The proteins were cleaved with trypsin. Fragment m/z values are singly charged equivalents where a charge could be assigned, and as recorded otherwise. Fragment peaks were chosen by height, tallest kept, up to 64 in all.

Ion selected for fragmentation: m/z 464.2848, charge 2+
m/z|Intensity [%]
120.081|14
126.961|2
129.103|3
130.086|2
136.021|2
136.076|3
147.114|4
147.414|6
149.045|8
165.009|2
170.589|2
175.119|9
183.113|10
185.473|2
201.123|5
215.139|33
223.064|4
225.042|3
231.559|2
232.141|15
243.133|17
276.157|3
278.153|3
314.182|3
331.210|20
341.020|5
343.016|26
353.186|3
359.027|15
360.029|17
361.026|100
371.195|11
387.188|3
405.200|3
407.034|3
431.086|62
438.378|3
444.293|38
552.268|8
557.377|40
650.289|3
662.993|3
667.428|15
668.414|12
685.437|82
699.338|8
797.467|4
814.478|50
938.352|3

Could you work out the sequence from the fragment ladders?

A neutral mass of 926.555 Da follows from the precursor at m/z 464.2848 with charge 2+.

y-ion series, C-terminus onward, starting at 19.018 (water plus a proton):
y1 175.119: +156.101 = R
y2 232.141: +57.022 = G
y3 331.210: +99.069 = V
y4 444.293: +113.083 = L/I
y5 557.377: +113.084 = L/I
y6 685.437: +128.060 = Q
y7 814.478: +129.041 = E
Gap between the last y ion and the whole peptide (MH+): 113.08 = L/I

Series: b; read from: N-terminus; start: a proton (1.007):
b2 243.133: +242.126 = possibly E + L/I, or K + N
b3 371.195: +128.062 = Q

The peptide assignment is IEQLLVGR, for which the calculated mass is 926.555 Da. Telling L from I takes more than these masses.

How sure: 0.99
Annotated peaks: y1 (175.12) | y2 (232.14) | y3 (331.21) | y4 (444.29) | y5 (557.38) | y6 (685.44) | y7 (814.48) | b2 (243.13) | b3 (371.20) | y3-NH3 (314.18) | y6-NH3 (668.41) | b3-H2O (353.19) | a2 (215.14)